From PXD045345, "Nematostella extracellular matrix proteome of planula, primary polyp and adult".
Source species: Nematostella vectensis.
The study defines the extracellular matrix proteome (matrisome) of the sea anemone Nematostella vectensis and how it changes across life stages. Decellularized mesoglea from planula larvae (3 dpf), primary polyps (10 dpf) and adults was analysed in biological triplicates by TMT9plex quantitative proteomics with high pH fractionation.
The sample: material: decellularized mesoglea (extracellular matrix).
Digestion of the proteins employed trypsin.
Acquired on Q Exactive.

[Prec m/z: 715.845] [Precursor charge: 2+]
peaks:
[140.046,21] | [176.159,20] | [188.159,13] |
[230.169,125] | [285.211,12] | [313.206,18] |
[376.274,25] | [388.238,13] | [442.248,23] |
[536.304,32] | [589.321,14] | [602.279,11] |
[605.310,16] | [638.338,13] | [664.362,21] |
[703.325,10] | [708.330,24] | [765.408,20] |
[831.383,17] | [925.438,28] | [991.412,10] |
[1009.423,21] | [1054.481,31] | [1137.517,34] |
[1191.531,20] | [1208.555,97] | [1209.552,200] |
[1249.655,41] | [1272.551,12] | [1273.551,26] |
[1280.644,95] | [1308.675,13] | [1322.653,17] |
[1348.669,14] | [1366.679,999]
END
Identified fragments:
230.169 tag ion
376.274 y1
442.248 b2-CH4SO
536.304 y2
602.279 b3-CH4SO
664.362 y3
703.325 b4-CH4SO
765.408 y4
831.383 b5-CH4SO
925.438 y5
991.412 b6-CH4SO
1054.481 y6
What it could be:
  (tmt)-M(ox)EC(cam)TQC(cam)K(tmt) (90%)
Molecular formula: C51[13C]8H101N13[15N]2O19S3
Monoisotopic mass: 1429.6769 Da
Share of listed intensity explained: 17%
Backbone bonds with an ion: 6 of 6
Precursor neutral mass: 1429.675 Da
Order not fixed by the main ion series: none